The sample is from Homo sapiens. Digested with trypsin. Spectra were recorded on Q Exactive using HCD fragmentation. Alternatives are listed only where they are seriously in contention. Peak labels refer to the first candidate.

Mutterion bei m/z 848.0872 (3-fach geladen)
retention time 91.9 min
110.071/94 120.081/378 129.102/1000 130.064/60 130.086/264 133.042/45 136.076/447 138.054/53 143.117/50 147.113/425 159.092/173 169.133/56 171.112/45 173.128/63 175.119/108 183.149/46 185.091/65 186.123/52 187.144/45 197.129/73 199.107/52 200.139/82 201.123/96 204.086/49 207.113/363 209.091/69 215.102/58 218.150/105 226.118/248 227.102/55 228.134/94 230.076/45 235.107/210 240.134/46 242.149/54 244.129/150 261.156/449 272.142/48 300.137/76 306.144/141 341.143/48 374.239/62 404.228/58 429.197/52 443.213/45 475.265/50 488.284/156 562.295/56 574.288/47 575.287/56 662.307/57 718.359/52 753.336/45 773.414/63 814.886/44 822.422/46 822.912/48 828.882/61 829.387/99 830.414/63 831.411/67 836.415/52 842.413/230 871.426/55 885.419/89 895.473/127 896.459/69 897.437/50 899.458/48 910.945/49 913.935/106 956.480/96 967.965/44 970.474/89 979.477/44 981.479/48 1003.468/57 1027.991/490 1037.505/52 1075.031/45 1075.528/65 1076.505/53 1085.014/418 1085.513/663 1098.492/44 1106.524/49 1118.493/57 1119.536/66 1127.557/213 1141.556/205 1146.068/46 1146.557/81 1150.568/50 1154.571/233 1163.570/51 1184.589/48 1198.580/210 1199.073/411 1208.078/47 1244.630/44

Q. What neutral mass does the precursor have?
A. 2541.240 Da = 3 × (m/z − 1.00728).

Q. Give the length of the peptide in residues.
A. Residue count: 22.

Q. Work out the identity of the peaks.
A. 129.102: y1-H2O | 1085.513: b19++ isotope | 1027.991: b18++ | 261.156: y2 | 136.076: immonium Y | 147.113: y1 | 1085.014: b19++ | 1199.073: b21++ isotope | 120.081: immonium F | 207.113: a2 | 130.086: y1-NH3 | 1154.571: y20++ | 842.413: p-NH3+++ | 1198.580: b21++ | 235.107: b2 | 1141.556: b20++ | 159.092: immonium W | 488.284: y4 | 244.129: y2-NH3 | 306.144: b3 | 895.473: y14++ | 913.935: b16++ | 829.387: b14++ isotope | 228.134: int. NL | 970.474: b17++ | 885.419: b15++ | 200.139: int. NL-CO | 1075.528: y18-NH3++ isotope | 773.414: y7 | 374.239: y3 | 828.882: b14++ | 662.307: b12++ | 1076.505: b19-NH3++ | 143.117: int. LG-CO | 1146.068: y20-NH3++ | 1075.031: y18-NH3++ | 230.076: int. DN | 171.112: int. LG

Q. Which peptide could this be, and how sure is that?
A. AYAAGFGDRREEFWLGLDNLNK 99%

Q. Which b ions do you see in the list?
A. b2, b3, b12, b14, b15, b16, b17, b18, b19, b20 and b21.

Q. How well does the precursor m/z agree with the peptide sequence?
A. Compared with the calculated m/z (848.0873), the error amounts to -0.1 ppm.